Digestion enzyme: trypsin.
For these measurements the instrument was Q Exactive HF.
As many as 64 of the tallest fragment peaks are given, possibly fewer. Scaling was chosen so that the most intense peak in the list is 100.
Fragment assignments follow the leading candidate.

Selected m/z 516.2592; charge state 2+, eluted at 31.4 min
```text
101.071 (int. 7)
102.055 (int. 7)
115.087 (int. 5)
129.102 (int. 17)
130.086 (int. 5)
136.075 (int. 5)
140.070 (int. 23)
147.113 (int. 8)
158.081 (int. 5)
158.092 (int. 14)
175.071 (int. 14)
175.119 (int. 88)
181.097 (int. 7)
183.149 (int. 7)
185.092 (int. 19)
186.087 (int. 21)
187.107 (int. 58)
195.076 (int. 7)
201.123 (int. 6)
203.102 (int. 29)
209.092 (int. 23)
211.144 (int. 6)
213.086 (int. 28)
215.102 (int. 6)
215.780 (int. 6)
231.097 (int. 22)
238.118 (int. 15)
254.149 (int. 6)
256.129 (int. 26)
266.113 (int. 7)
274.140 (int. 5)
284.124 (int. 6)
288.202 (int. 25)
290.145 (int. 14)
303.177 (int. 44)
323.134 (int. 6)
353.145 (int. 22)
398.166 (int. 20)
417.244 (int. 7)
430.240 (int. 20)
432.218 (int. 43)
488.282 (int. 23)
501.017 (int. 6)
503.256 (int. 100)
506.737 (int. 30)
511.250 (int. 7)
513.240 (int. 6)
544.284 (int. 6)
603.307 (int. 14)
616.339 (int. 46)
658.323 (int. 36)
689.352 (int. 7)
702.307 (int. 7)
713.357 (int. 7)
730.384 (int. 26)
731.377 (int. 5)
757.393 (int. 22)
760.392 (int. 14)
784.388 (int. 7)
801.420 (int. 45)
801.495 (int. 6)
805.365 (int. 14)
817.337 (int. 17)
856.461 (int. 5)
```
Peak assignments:
- 175.119: y(1)+ +R
- 303.177: y(2)+ +Q
- 432.218: y(3)+ +E
- 503.256: y(4)+ +A
- 616.339: y(5)+ +L
- 730.384: y(6)+ +N
- 801.420: y(7)+ +A
- 231.097: b(2)+ +ET
- 158.092: y(1)-NH3+
- 713.357: y(6)-NH3+
- 784.388: y(7)-NH3+
- 213.086: b(2)-H2O+
- 284.124: b(3)-H2O+
- 398.166: b(4)-H2O+
- 511.250: b(5)-H2O+
- 102.055: a(1)+
- 203.102: a(2)+
- 274.140: a(3)+
- 186.087: internal AN
- 101.071: imm(Q)
Top candidate: ETANLAEQR (prob. 99%)
Formula: C41H70N14O17
Calculated monoisotopic mass: 1030.5043 Da
Precursor mass error: -0.5 ppm
Backbone bonds with an ion: 7 of 8